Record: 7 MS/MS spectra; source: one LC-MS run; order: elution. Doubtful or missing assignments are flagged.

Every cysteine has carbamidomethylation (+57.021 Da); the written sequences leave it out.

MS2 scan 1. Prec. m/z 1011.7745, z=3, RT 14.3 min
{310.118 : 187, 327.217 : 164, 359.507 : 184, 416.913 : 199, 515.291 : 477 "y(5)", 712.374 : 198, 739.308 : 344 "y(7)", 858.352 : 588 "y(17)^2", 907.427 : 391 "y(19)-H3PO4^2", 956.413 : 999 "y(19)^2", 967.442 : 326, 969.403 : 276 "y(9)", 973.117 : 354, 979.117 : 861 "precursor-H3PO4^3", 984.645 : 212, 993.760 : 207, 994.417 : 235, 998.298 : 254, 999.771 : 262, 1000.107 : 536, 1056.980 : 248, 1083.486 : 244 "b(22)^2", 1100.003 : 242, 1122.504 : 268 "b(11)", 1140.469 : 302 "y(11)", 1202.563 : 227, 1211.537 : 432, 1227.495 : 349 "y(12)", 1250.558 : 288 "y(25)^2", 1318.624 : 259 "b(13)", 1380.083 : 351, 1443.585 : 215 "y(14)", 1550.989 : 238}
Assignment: ESSTESSQSAKPVSGQDTSGNTEGS(ph)PAAEK, 0.90

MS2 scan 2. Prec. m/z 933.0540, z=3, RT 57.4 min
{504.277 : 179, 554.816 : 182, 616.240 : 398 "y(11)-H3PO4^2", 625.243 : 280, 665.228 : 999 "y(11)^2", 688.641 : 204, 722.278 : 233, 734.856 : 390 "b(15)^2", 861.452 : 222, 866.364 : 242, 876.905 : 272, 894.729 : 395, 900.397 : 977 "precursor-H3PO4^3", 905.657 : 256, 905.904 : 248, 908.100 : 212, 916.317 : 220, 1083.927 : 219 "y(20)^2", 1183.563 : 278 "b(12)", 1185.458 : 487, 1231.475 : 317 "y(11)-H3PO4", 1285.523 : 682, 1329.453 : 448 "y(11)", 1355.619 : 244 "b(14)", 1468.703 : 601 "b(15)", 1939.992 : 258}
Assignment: VESLSDGSSHIAGDLPS(ph)DEDEGEDEK, 0.60

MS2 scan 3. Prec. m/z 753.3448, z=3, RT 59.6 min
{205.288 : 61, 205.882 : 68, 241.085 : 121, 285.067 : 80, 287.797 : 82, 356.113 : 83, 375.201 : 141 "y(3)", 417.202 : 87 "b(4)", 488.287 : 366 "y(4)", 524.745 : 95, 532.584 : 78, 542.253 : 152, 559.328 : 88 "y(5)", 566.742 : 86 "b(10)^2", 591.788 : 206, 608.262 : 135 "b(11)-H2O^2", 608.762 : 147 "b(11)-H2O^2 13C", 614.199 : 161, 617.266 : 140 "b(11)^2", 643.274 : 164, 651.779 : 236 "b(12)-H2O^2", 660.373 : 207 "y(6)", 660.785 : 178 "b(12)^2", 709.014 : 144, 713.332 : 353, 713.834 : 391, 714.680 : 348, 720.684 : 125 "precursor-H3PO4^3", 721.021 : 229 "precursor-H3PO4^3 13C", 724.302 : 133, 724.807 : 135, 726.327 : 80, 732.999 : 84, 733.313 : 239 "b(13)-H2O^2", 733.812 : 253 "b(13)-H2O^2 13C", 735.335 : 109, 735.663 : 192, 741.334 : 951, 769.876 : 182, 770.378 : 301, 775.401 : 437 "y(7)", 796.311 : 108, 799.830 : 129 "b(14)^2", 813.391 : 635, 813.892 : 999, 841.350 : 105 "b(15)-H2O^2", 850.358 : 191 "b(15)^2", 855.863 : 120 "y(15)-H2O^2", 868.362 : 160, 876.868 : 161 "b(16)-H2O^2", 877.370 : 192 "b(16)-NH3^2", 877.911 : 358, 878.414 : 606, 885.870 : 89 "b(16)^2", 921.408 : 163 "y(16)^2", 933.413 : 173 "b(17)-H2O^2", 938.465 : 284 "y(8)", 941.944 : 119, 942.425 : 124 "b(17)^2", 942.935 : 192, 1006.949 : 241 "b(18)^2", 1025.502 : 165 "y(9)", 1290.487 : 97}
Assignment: DTTVISHS(ph)PNTSYDTALEAR, 0.65 / DTTVIS(ph)HSPNTSYDTALEAR, 0.20
These differ only in where the modification sits.

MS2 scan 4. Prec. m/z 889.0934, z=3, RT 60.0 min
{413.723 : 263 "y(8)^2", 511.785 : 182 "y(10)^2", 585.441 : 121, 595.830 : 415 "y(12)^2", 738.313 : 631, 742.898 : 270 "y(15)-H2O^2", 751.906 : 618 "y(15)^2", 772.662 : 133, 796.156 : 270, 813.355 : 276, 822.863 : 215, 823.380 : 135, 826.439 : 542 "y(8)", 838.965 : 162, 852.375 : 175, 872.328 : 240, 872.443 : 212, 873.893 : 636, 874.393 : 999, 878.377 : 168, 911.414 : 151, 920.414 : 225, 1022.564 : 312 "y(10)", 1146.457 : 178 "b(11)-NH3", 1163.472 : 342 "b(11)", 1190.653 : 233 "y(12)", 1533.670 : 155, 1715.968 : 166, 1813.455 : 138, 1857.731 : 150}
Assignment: T(ph)PTPSTPGDTQPNTPAPVPPAEDGIK, 0.25 / TPTPST(ph)PGDTQPNTPAPVPPAEDGIK, 0.15 / TPT(ph)PSTPGDTQPNTPAPVPPAEDGIK, 0.10 / TPTPS(ph)TPGDTQPNTPAPVPPAEDGIK, 0.05
These differ only in where the modification sits.

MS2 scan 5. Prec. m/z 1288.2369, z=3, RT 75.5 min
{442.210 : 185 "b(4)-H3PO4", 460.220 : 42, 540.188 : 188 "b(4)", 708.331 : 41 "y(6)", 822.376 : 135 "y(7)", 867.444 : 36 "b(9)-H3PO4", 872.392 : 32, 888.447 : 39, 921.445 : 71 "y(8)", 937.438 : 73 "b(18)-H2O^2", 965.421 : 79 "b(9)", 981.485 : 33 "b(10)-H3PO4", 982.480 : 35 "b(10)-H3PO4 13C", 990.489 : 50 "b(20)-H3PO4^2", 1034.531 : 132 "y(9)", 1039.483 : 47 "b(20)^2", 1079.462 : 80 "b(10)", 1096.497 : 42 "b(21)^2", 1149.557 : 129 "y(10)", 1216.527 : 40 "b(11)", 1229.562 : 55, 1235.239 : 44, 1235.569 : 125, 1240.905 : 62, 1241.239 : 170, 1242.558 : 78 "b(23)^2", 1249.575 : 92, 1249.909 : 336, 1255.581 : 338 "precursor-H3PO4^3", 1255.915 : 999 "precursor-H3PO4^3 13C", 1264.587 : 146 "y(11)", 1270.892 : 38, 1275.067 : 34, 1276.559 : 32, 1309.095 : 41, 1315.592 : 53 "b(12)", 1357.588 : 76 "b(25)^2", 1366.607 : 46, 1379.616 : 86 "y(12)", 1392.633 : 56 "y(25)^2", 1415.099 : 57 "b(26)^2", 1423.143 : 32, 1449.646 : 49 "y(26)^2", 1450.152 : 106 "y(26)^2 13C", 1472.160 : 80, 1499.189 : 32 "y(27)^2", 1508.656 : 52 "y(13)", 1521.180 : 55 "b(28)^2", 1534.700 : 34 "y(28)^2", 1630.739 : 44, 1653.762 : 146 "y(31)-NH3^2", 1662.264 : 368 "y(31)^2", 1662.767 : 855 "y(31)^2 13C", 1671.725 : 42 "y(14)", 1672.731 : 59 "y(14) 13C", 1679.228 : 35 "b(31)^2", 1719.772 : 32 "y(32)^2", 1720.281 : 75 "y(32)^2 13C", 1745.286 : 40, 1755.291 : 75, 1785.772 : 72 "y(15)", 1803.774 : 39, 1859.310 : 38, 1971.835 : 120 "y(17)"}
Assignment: RT(ph)SDPSAAVNHVSSTTSLGENYEDDDLVNSDEVMK, 0.65 / RTS(ph)DPSAAVNHVSSTTSLGENYEDDDLVNSDEVMK, 0.35
These differ only in where the modification sits.

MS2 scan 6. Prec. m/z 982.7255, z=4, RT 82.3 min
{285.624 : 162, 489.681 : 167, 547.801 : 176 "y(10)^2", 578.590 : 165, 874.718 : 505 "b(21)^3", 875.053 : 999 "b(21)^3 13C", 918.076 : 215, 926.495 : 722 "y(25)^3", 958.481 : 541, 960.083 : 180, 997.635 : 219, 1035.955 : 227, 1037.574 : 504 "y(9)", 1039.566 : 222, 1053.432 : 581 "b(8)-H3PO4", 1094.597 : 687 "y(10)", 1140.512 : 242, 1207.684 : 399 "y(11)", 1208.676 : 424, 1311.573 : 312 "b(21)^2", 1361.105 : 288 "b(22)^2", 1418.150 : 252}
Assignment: YRYQDEDT(ph)PPQEHISPQITNEVIGPELVHVSEK, 0.40 / YRYQDEDTPPQEHIS(ph)PQITNEVIGPELVHVSEK, 0.15
These differ only in where the modification sits.

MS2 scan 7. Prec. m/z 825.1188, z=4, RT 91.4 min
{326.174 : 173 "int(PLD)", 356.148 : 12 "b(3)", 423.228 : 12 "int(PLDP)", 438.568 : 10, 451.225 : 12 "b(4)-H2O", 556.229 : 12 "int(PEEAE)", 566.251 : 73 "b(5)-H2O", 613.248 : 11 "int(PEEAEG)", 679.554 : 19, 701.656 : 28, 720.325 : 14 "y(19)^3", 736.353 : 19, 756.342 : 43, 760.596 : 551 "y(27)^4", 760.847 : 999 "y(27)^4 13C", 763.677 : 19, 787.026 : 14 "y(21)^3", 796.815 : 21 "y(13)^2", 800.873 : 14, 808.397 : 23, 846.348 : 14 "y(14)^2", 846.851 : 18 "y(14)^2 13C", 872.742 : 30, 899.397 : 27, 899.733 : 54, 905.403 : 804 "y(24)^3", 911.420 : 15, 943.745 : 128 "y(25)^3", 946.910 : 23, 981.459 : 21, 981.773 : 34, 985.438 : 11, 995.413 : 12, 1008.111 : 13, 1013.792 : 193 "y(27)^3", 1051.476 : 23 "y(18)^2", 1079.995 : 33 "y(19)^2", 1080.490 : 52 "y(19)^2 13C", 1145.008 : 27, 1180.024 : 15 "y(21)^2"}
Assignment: EEPLDPEEAEGPLSLVTTANHS(ph)PDFDHDR, 0.65 / EEPLDPEEAEGPLSLVT(ph)TANHSPDFDHDR, 0.15 / EEPLDPEEAEGPLSLVTT(ph)ANHSPDFDHDR, 0.10
These differ only in where the modification sits.

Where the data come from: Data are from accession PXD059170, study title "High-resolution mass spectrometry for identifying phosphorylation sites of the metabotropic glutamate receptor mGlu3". The sample is from Homo sapiens. Experimental condition: strain: HEK293F; material: purified mGlu3-beta-arrestin1-scFv30 protein complex; genotype: co-expression of FLAG-mGlu3, beta-arrestin1-scFv30 and GRK2; medium: SMM293-TII expression medium; time: 48 h post-transfection; extract: Fe-NTA phosphopeptide enrichment of tryptic digest. enzyme=trypsin. Run on Orbitrap Fusion, fragmented with CID.